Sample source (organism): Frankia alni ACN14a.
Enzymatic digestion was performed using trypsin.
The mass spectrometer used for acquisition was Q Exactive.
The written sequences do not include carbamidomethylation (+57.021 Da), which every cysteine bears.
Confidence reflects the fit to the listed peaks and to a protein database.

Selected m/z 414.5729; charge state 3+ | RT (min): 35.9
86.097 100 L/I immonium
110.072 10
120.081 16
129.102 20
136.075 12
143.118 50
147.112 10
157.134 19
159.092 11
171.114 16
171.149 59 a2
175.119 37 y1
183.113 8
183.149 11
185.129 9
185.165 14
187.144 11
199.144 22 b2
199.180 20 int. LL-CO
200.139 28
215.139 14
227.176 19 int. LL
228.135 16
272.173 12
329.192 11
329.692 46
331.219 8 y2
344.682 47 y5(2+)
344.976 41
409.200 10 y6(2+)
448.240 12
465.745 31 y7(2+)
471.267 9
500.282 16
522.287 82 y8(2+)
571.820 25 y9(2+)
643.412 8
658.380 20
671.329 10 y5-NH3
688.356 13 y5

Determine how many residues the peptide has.
10 residues.

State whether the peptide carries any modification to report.
None to report.

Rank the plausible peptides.
VVLLEPMERR (99%)

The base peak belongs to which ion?
What appears at m/z 86.097 is L/I immonium, namely the immonium ion of leucine or isoleucine.

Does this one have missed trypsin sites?
1 missed: after R9.

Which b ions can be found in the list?
b2.